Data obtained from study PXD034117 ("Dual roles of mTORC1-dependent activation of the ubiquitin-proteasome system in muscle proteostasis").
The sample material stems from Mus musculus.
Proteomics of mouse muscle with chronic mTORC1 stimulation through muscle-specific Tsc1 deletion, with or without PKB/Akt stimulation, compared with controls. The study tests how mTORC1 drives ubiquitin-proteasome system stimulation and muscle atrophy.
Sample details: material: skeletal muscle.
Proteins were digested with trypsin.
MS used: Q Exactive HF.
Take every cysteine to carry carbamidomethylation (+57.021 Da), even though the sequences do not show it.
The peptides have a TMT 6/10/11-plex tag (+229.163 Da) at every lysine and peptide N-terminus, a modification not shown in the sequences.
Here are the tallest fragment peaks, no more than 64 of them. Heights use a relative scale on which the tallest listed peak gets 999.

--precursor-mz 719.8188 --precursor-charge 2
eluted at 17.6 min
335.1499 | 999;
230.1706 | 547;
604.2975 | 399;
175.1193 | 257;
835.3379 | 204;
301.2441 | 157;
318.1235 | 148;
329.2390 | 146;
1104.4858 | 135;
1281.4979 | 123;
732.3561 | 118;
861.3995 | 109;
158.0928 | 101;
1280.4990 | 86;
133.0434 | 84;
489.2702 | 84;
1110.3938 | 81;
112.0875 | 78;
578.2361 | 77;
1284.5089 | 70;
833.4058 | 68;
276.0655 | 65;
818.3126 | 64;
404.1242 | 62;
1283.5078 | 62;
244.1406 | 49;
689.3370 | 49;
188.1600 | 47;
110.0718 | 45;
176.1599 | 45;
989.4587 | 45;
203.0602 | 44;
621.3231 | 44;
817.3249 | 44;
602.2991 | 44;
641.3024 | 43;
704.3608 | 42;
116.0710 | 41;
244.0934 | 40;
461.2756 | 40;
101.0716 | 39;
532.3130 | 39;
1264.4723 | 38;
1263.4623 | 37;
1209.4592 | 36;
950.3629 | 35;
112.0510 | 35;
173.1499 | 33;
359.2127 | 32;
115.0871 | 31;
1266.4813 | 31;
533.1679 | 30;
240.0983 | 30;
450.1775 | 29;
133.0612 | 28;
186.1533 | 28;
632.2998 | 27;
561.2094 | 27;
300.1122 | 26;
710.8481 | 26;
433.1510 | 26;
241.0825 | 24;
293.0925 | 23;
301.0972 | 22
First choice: VCDQEQDCR [99%]
PTMs: only the fixed ones
Chemical formula: C52[13C]4H92N17[15N]O22S2
Precursor mass error: +3.5 ppm
Matched intensity: 77%
Cleavages seen: 8 of 8
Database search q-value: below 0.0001
Precursor neutral mass: 1437.623 Da
Annotated peaks: {"101.07": "Imm-Q", "112.09": "Imm-R-NH3", "133.04": "Imm-C(cam)", "158.09": "y1-NH3", "175.12": "y1", "230.17": "intact tag", "244.09": "int(DQ)", "276.07": "int(CD)", "301.24": "a1", "318.12": "y2-NH3", "329.24": "b1", "335.15": "y2", "404.12": "int(CDQ)", "433.15": "y3-NH3", "450.18": "y3", "461.28": "a2", "489.27": "b2", "533.17": "int(CDQE)", "561.21": "y4-NH3", "578.24": "y4", "604.30": "b3", "704.36": "a4", "732.36": "b4", "817.32": "y6-H2O", "818.31": "y6-NH3", "833.41": "a5", "835.34": "y6", "861.40": "b5", "950.36": "y7", "989.46": "b6", "1104.49": "b7", "1110.39": "y8"}